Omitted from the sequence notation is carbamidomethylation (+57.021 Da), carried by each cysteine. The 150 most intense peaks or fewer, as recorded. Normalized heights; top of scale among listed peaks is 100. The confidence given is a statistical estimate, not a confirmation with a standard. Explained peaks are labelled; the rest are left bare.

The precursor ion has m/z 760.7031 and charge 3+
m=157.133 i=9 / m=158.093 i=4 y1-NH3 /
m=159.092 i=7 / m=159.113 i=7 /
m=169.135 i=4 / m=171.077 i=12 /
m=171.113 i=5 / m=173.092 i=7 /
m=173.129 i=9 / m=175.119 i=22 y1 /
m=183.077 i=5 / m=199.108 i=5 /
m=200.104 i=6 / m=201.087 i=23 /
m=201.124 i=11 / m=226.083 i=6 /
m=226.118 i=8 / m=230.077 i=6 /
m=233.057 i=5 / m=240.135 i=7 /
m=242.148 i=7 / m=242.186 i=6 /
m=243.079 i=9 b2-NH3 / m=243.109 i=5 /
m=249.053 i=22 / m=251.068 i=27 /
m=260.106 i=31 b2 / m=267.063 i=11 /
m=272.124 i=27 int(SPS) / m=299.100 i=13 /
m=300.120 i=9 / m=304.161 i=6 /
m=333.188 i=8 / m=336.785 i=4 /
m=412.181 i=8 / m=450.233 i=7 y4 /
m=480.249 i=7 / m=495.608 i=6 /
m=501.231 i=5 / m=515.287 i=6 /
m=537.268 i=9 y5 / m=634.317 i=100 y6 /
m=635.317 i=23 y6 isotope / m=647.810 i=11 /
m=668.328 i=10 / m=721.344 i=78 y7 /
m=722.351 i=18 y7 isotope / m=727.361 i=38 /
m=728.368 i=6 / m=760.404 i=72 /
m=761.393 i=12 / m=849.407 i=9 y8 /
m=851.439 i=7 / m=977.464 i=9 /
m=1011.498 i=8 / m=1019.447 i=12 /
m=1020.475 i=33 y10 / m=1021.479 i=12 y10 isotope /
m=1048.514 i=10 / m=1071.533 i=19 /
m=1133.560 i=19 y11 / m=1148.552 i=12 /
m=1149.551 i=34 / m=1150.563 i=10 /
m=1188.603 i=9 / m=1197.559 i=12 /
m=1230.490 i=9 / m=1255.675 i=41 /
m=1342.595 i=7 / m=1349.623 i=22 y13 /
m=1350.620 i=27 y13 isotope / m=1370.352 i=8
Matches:
1. MQNDSILKSELGNQSPSTSSR via the M+1 peak: 0.80
2. MQN(deam)DSILKSELGNQSPSTSSR: 0.05
Organism: Homo sapiens

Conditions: Material from Homo sapiens was analysed. Sample conditions: material: colon mucosa biopsy; clinical group: rheumatoid arthritis, gastrointestinal healthy; method: label-free LC-MS/MS, Q Exactive Plus, positive DDA. Proteolysis was carried out with trypsin. The data were collected using HCD fragmentation.